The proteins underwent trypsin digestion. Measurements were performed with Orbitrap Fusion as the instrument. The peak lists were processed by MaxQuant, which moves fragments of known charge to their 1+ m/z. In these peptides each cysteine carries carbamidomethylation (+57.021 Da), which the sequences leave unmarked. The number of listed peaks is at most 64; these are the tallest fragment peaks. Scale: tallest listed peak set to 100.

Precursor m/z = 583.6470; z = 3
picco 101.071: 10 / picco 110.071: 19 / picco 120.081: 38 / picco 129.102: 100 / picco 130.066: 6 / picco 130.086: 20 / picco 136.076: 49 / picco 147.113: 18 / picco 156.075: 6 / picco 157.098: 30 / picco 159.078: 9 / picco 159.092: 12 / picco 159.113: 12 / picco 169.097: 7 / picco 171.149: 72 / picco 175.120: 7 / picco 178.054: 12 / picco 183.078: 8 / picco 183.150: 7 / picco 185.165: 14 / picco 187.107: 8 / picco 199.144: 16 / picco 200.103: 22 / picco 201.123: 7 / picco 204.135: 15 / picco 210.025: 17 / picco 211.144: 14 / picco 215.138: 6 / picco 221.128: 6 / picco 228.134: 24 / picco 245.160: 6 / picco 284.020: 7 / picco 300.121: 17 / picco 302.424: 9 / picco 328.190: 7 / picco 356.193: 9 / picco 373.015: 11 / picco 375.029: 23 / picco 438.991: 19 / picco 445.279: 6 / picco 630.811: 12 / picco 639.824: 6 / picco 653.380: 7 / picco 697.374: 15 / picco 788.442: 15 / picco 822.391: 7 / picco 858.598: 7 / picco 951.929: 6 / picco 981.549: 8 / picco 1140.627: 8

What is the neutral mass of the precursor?
A neutral mass of 1747.919 Da follows from (m/z − 1.00728) × 3.

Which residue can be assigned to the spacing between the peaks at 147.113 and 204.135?
The separation is 57.022, consistent with glycine (G) at residue mass 57.021.

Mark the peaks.
101.071 is Q immonium; 110.071 is H immonium; 129.102 is a2; 130.086 is y1-NH3; 147.113 is y1; 157.098 is b2; 159.113 is y3^2; 187.107 is y2-NH3; 204.135 is y2; 228.134 is b3; 300.121 is int PDS; 356.193 is b4; 445.279 is y4; 653.380 is y6; 697.374 is y13^2; 981.549 is y9

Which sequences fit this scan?
GVAQPDSLTNLHAQLGK - 99%